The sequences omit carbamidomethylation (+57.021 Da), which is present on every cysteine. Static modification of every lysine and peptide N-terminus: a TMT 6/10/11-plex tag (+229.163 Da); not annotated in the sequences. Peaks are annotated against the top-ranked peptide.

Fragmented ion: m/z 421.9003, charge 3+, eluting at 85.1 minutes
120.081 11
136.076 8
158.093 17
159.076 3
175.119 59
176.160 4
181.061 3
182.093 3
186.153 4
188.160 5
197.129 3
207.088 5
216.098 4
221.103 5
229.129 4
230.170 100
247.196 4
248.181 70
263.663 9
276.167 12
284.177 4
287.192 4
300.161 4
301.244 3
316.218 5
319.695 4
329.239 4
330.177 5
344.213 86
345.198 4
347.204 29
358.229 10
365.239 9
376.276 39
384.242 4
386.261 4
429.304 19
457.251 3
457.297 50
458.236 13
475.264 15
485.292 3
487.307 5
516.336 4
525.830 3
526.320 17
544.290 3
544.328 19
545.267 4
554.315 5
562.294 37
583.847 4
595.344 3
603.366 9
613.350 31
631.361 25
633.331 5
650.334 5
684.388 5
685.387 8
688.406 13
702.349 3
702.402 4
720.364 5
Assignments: y_1 175.119 | y_2 276.167 | y_3 347.204 | y_4 475.264 | y_5 562.294 | y_6 633.331 | y_7 720.364 | b_1 344.213 | b_2 457.297 | b_3 544.328 | b_4 631.361 | b_5 702.402 | y_1-NH3 158.093 | y_3-NH3 330.177 | y_4-H2O 457.251 | y_4-NH3 458.236 | y_4-H2O^2 229.129 | y_5-NH3 545.267 | y_7-H2O 702.349 | b_3-H2O 526.320 | b_4-H2O 613.350 | b_5-H2O 684.388 | a_1 316.218 | a_2 429.304 | a_3 516.336 | a_4 603.366 | SA internal 159.076 | SQ internal 216.098 | cleaved tag 230.170
Assignment: NLSSASQATR
P(correct): 99%
Observed mass: 1262.679 Da

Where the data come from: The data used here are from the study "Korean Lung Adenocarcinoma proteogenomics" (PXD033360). Sampled organism(s): Homo sapiens. Conditions of this sample: material: lung tissue; clinical group: never-smoker lung adenocarcinoma without EGFR or ALK alteration; extract: tryptic peptides, high-pH reversed-phase fraction, global proteome; fraction: 13. Proteolysis was carried out with trypsin. Acquired on Q Exactive with HCD.